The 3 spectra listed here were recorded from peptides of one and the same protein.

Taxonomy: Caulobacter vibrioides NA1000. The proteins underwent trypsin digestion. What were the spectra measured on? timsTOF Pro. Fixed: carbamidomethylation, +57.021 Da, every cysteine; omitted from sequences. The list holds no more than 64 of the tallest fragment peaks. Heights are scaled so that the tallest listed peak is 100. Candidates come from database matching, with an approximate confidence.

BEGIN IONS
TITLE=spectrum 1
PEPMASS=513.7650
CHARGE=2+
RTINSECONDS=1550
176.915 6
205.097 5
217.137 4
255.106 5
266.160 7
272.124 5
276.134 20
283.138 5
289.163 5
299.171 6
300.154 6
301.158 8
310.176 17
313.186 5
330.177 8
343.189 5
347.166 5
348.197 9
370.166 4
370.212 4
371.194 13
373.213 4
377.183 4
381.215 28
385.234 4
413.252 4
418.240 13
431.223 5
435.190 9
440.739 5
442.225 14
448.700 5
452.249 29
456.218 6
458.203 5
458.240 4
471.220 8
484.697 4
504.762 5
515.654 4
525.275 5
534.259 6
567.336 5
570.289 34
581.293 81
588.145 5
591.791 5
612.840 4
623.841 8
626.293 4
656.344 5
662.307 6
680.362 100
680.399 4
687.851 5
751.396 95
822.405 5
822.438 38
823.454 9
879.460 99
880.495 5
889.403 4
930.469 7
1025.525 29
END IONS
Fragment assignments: 310.176 y(2) | 381.215 y(3) | 452.249 y(4) | 581.293 y(5) | 680.362 y(6) | 751.396 y(7) | 822.438 y(8) | 879.460 y(9) | 205.097 b(2) | 276.134 b(3) | 347.166 b(4) | 431.223 y(9)-H2O 2+ | 504.762 precursor-H2O 2+ | 272.124 int. EAA | 299.171 int. GAAV | 300.154 int. AVE | 371.194 int. AAVE | 435.190 int. EAAY
Candidate sequences: {"FGAAVEAAYK": "99%"}

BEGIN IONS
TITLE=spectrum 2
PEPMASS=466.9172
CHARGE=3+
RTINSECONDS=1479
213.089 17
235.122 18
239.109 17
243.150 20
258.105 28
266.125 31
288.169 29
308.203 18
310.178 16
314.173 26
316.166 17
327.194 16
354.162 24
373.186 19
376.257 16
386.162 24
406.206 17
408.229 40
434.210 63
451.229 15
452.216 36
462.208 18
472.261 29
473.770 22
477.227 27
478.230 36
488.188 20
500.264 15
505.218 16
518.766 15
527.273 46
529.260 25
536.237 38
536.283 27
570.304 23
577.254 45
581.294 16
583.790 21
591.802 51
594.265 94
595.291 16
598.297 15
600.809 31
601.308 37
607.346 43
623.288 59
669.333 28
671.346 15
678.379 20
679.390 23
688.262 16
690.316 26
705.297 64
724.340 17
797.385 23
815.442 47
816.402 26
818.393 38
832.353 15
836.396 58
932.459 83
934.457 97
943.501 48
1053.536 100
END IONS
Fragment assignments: 607.346 y(5) | 678.379 y(6) | 815.442 y(7) | 408.229 y(7) 2+ | 943.501 y(9) | 472.261 y(9) 2+ | 536.283 y(10) 2+ | 600.809 y(11) 2+ | 1053.536 y(10)-H2O | 527.273 y(10)-H2O 2+ | 591.802 y(11)-H2O 2+ | 310.178 b(3)-H2O | 452.216 b(9)-H2O 2+ | 266.125 int. GAH | 314.173 int. AEL | 451.229 int. HAEL | 601.308 y(11) 2+ isotope
Candidate sequences: {"VVEQGAHAELFAK": "99%"}

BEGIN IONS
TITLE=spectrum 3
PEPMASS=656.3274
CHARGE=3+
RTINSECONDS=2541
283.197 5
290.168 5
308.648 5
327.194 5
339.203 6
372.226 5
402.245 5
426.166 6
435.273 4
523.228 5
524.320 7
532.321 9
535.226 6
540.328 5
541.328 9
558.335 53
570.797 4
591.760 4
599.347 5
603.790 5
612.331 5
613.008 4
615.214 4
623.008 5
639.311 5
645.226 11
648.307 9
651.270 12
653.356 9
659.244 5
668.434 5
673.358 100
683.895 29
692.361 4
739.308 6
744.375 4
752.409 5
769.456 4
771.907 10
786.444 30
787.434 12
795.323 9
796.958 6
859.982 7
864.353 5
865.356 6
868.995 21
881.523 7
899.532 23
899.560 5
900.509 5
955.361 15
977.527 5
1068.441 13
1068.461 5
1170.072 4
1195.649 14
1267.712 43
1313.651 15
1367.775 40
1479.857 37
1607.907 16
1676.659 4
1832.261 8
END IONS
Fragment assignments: 402.245 y(3) | 558.335 y(5) | 673.358 y(6) | 786.444 y(7) | 899.532 y(8) | 426.166 b(3) | 651.270 b(5) | 795.323 b(7) | 955.361 b(8) | 1068.441 b(9) | 881.523 y(8)-H2O
Candidate sequences: {"FYDPQSGCILLDGVNLR": "99%"}

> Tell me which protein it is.
Multidrug/protein/lipid ABC transporter family, ATP-binding and permease protein (CCNA_03383, A0A0H3CD50).

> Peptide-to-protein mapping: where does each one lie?
FGAAVEAAYK (259-268), FYDPQSGCILLDGVNLR (425-441), VVEQGAHAELFAK (588-600).

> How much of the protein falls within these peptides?
Coverage = 40/617 residues = 6%.